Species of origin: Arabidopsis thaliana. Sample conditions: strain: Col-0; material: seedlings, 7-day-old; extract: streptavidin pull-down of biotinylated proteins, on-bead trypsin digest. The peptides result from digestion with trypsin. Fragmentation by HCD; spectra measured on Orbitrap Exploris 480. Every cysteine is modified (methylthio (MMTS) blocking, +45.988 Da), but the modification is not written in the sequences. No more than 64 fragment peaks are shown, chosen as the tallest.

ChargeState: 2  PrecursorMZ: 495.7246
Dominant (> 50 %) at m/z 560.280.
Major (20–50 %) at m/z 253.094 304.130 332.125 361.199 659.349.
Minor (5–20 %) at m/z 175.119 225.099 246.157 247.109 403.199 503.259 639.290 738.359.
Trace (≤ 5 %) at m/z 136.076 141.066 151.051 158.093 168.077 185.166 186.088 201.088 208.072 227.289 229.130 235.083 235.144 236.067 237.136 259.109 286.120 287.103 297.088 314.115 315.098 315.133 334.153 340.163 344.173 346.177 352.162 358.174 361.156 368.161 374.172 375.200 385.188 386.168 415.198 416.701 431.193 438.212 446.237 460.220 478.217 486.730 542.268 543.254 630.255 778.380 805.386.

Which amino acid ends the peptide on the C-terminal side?
R, that is, arginine.

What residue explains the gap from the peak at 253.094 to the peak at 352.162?
The residue matching the gap of 99.068 is valine (V), residue mass 99.068.

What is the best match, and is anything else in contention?
DHVYDWR
Reliability: confident

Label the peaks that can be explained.
175.119 y1+ +R
361.199 y2+ +W
639.290 y4+ +YD
738.359 y5+ +V
438.212 y6++ +H
253.094 b2+ +DH
352.162 b3+ +V
630.255 b5+ +YD
158.093 y1-NH3+
344.173 y2-NH3+
235.083 b2-H2O+
334.153 b3-H2O+
225.099 a2+
136.076 Y immonium

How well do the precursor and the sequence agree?
The error is -0.9 ppm relative to the theoretical m/z of 495.7250.

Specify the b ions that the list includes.
b2, b3 and b5.